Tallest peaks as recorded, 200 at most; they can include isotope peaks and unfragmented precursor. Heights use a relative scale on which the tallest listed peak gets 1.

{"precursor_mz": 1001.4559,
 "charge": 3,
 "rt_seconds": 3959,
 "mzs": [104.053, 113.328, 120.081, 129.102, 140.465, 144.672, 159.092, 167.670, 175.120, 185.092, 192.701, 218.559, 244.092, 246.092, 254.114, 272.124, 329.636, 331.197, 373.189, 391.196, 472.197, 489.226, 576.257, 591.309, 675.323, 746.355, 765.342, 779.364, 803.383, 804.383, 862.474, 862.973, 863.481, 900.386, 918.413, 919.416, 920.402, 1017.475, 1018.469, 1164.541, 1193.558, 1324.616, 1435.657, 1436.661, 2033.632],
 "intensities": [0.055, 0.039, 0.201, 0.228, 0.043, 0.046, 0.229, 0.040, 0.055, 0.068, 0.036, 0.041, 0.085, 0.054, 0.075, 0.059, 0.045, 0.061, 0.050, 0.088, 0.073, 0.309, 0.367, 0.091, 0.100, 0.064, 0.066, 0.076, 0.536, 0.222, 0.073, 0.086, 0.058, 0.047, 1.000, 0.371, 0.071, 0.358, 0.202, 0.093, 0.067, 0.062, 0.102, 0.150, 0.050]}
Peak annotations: 175.12 y1 +R | 489.23 y4 +PGC(cam) | 576.26 y5 +S | 675.32 y6 +V | 746.36 y7 +A | 803.38 y8 +G | 918.41 y9 +N(deam) | 1017.48 y10 +V | 1164.54 y11 +F | 1435.66 y14 +PSS | 591.31 b5 | 779.36 b7 +GM | 1193.56 b10 +WID | 1324.62 b11 +M | 472.20 y4-17 | 900.39 y9-18 | 185.09 int(PS) | 244.09 int(NE) | 246.09 int(MN) | 254.11 int(PSS-18) | 272.12 int(PSS) | 391.20 int(KFD) | 104.05 immonium M | 120.08 immonium F | 159.09 immonium W | 804.38 y8 13C | 919.42 y9 13C | 1436.66 y14 13C
ID: SLKFDGMWIDMNEPSSFVN(deam)GAVSPGC(cam)R (near certain, 99%)
PTMs: deamidation on N19 and carbamidomethylation on C26
Explained intensity: 80%
Backbone bonds with an ion: 14 of 26
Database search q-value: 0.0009
Protein match: Maltase-glucoamylase (MGAM, O43451)
Measured neutral mass: 3001.346 Da
Order not shown by the fragments: S1-D5, G6-M7, W8-D10, N12-E13, P14-S16, P24-C26

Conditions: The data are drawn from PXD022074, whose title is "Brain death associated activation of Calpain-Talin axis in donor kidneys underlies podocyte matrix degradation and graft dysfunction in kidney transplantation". Taxonomy: Homo sapiens. Conditions of this sample: run type: fraction series; material: kidney cortex biopsy, pooled; fraction: gel slice 03. The digesting enzyme was trypsin. Instrument | Q Exactive HF.